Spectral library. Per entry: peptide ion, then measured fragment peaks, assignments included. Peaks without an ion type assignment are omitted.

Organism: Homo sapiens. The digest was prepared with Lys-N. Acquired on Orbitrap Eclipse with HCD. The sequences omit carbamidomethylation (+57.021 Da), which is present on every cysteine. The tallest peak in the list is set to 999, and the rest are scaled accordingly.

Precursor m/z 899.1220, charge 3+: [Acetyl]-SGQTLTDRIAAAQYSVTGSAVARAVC
136.0755 273 Imm-Y
179.0484 536 y1
186.0870 155 internal GQ
278.1164 120 y2
416.1786 156 b4
505.2558 157 y4
511.2518 134 b5-H2O
543.2855 149 b10²⁺
576.2900 231 y5
578.8019 225 b11²⁺
669.3450 105 b13-H2O²⁺
675.3632 293 y6
746.3963 193 y7
833.4341 255 y8
890.4472 655 y9
901.4407 135 b8
991.4995 999 y10
1014.5212 148 b9
1085.5558 369 b10
1090.5693 158 y11
1156.5938 300 b11
1177.5952 247 y12
1227.6301 371 b12
1228.6344 392 b12 iso1
1259.1509 116 b25²⁺
1259.6581 341 b25²⁺ iso1
1340.6733 105 y13
1355.6859 423 b13
1588.7729 104 b15-NH3
Confidence in the match: 0.99

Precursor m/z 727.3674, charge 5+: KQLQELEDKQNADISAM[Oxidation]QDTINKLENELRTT
120.0807 637 b2-H2O²⁺
490.2990 204 y4
609.3273 282 y10²⁺
627.3471 219 b5
665.8691 188 y11²⁺
713.3757 239 b12²⁺
716.3932 368 y12²⁺
733.3835 390 y6
740.4285 177 b6
770.8799 999 b13²⁺
773.9061 681 y13²⁺
827.4266 270 b14²⁺
828.9298 276 y14-H2O²⁺
829.4261 730 y14-NH3²⁺
837.9369 490 y14²⁺
861.9409 340 b15-H2O²⁺
862.4261 673 y7
906.4569 246 b16²⁺
911.4529 191 y15²⁺
946.9648 175 y16²⁺
975.5035 401 y8
1092.5065 249 b19-H2O²⁺
Confidence in the match: 0.99